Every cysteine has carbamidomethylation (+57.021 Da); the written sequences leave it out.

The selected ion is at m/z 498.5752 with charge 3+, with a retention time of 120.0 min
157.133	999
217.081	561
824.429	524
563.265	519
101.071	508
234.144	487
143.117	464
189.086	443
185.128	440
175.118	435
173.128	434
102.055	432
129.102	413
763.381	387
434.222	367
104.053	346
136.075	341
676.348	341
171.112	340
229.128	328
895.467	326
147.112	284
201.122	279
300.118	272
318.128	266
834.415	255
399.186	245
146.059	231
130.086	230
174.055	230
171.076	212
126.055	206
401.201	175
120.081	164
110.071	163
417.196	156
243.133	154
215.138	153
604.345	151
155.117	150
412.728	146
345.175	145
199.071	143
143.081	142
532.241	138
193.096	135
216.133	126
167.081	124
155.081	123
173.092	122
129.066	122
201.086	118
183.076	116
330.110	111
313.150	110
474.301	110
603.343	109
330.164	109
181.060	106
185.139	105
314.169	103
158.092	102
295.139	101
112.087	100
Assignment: ALESMQASLEAESK - almost certain, 99%
Chemical formula: C61H104N16O25S | Calculated mass: 1492.7079 Da | Mass error: -2.8 ppm | Observed mass: 1492.704 Da
Interpreted peaks:
| m/z | ion |
|---|---|
| 157.133 | a2 |
| 563.265 | y5 |
| 101.071 | Imm-Q |
| 234.144 | y2 |
| 185.128 | b2 |
| 102.055 | Imm-E |
| 129.102 | y1-H2O |
| 763.381 | y7 |
| 434.222 | y4 |
| 104.053 | Imm-M |
| 676.348 | y6 |
| 147.112 | y1 |
| 834.415 | y8 |
| 130.086 | y1-NH3 |
| 401.201 | b4 |
| 417.196 | y4-NH3 |
| 345.175 | y3-H2O |
| 532.241 | b5 |
| 216.133 | y2-H2O |
| 173.092 | y3-H2O^2 |
| 330.164 | y6-NH3^2 |
| 314.169 | b3 |

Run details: The sample comes from Brugia malayi. Sample conditions: material: whole worms; time: adult male; treatment: PNGase F deglycosylation in 18O water; extract: total tryptic peptides (no enrichment). The proteins were cleaved with trypsin. MS/MS acquired on Q Exactive.